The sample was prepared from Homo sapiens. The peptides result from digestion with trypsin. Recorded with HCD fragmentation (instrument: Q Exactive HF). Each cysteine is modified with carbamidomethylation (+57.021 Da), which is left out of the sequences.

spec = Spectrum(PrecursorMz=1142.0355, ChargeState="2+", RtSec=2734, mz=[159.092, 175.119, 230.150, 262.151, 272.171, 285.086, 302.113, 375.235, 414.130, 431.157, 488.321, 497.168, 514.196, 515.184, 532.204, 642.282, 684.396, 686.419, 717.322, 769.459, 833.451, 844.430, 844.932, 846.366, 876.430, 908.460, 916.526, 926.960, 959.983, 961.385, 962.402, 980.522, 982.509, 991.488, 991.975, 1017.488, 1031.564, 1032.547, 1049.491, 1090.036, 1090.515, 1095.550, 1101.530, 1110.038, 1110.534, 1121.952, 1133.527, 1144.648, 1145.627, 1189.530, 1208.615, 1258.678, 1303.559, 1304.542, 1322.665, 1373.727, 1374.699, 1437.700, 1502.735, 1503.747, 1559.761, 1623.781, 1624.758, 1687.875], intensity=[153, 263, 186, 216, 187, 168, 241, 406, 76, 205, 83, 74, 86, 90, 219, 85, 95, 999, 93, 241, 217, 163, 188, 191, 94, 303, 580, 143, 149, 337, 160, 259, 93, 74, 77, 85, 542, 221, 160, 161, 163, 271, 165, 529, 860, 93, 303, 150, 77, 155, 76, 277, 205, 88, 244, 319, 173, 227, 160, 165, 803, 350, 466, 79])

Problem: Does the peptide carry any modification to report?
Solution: Reportable modification: yes; oxidation on M13.

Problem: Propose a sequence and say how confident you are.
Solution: WDETKGEDNIDFM(ox)PTILSR
Posterior probability: 99%
Runners-up: none close

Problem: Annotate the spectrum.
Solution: {"immonium W": 159.092, "y1": 175.119, "TK internal": 230.150, "y2": 262.151, "b2": 302.113, "y3": 375.235, "b3": 431.157, "y4": 488.321, "b4-H2O": 514.196, "b4": 532.204, "b5-H2O": 642.282, "y6": 686.419, "b6": 717.322, "y7-CH4SO": 769.459, "y7": 833.451, "y15-CH4SO(2+)": 844.430, "y15-CH4SO(2+) 13C": 844.932, "b7": 846.366, "y15(2+)": 876.430, "y8-CH4SO": 916.526, "y16(2+)": 926.960, "b8": 961.385, "y8": 980.522, "y17(2+)": 991.488, "y9": 1095.550, "p-CH4SO(2+)": 1110.038, "p-CH4SO(2+) 13C": 1110.534, "p-NH3(2+)": 1133.527, "y10": 1208.615, "y11-CH4SO": 1258.678, "b11": 1303.559, "y11": 1322.665, "y12": 1437.700, "y14-CH4SO": 1559.761, "y14": 1623.781, "y15-CH4SO": 1687.875}

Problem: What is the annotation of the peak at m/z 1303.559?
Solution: At m/z 1303.559: b11, corresponding to the first 11 residues (WDETKGEDNID), charge 1+.

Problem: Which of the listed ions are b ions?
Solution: b2, b3, b4, b6, b7, b8 and b11.

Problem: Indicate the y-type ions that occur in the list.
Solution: y1, y2, y3, y4, y6, y7, y8, y9, y10, y11, y12, y14, y15, y16 and y17.